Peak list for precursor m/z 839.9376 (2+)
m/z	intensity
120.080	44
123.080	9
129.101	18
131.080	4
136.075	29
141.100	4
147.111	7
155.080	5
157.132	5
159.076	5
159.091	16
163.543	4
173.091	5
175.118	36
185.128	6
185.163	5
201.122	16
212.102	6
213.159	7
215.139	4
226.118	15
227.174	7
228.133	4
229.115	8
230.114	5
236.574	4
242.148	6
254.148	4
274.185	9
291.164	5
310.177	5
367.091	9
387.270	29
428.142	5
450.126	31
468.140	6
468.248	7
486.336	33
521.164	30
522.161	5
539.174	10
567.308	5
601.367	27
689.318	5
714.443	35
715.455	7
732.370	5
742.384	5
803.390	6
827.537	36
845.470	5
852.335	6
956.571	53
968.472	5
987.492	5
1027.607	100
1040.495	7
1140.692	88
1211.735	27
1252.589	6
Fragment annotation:
m/z 155.080: int TA-H2O
m/z 157.132: int AL-CO
m/z 173.091: int TA
m/z 175.118: y1
m/z 185.128: int AL
m/z 185.163: int VL-CO
m/z 201.122: int LD-CO
m/z 212.102: int QT-H2O
m/z 213.159: int VL
m/z 227.174: int IL
m/z 229.115: int LD
m/z 230.114: int QT
m/z 274.185: y2
m/z 367.091: b3
m/z 387.270: y3
m/z 450.126: b4-H2O
m/z 468.140: b4
m/z 486.336: y4
m/z 521.164: b5-H2O
m/z 539.174: b5
m/z 601.367: y5
m/z 714.443: y6
m/z 827.537: y7
m/z 852.335: b8
m/z 956.571: y8
m/z 1027.607: y9
m/z 1140.692: y10
m/z 1211.735: y11
Top candidate: SC[Trioxidation]QTALAEILDVLVR
Match probability: 85%
Chemical formula: C70H123N19O26S
Mass error: -0.1 ppm
Matched intensity: 71%
Bonds covered: 12 of 14
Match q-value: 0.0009
Order not shown by the fragments: S1-Q3

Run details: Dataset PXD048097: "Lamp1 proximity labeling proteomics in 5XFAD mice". Organism(s): Mus musculus. Sample conditions: treatment: proximity labeling with Lamp1 bait. The protease here was trypsin. Acquisition details: instrument Q Exactive, fragmentation HCD.